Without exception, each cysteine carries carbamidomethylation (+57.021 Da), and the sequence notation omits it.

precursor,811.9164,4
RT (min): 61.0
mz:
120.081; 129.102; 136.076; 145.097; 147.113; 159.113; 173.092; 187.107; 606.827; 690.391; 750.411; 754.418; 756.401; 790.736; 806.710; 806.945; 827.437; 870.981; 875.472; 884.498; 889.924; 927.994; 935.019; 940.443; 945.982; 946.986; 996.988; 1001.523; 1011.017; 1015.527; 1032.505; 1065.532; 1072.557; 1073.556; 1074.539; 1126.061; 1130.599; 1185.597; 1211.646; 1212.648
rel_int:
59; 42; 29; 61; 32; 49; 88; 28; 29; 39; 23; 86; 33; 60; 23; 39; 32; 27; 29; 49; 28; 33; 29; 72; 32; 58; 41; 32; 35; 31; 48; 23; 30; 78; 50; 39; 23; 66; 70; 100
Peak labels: y1 = 147.113; y12^2 = 690.391; y13^2 = 754.418; y15^2 = 884.498; y16^2 = 935.019; y18^2 = 1072.557; y20^2 = 1185.597; y20^3 = 790.736; b7 = 875.472; y1-H2O = 129.102; Imm-F = 120.081; Imm-Y = 136.076
Candidate peptides:
1) EKPYFPIPEDCTFIQNVPLEDRVRGPK (prob. 90%)
PTMs: only the fixed ones
Formula: C147H226N38O43S
Monoisotopic mass: 3243.6387 Da
Precursor mass error: -0.7 ppm
Share of listed intensity explained: 31%
Bond coverage: 7 of 26
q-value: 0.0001
Neutral mass: 3243.636 Da
Order not fixed by the main ion series: E1-I7, P8-E9, D10-C11, F13-I14, N16-P26

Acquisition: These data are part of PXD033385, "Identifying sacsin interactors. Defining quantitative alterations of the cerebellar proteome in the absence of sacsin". Species listed for the study: Homo sapiens and Mus musculus. Experimental condition: strain: C57BL/6; material: cerebellum; genotype: wild type; extract: whole tissue lysate (8 M urea); method: Orbitrap Exploris 480. enzyme=trypsin. Fragmented using HCD.